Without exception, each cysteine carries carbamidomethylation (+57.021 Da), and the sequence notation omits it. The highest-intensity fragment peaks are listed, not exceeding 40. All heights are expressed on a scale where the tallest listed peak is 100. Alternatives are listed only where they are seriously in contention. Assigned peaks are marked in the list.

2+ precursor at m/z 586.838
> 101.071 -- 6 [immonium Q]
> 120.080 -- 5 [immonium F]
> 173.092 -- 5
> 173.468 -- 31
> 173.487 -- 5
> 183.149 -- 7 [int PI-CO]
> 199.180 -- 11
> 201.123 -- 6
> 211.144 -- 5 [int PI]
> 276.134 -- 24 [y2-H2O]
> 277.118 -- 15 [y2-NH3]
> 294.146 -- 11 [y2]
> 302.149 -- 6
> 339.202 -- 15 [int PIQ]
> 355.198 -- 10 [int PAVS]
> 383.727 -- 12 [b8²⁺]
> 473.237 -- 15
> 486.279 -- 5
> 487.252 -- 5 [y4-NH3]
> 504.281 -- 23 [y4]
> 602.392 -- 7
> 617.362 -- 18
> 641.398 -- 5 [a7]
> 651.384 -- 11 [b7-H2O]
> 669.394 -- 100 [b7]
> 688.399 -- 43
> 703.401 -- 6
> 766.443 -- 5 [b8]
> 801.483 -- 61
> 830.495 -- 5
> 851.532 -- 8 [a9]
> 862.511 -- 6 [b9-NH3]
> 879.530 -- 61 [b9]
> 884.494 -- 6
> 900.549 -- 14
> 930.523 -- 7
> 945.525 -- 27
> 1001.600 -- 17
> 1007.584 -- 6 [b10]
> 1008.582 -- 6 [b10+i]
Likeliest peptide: KPAVSSVPIQF (likely)
Neutral mass: 1171.661 Da

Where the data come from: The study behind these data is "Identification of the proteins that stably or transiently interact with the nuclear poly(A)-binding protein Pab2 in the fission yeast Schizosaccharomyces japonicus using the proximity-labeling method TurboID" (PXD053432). The specimen is from Schizosaccharomyces japonicus. Conditions of this sample: material: vegetative cells; genotype: Pab2-TurboID fusion; treatment: bait: Pab2-TurboID proximity labeling; extract: streptavidin enrichment of biotinylated proteins. The protease here was trypsin. The mass spectrometer used was Orbitrap Fusion, with HCD as the fragmentation method.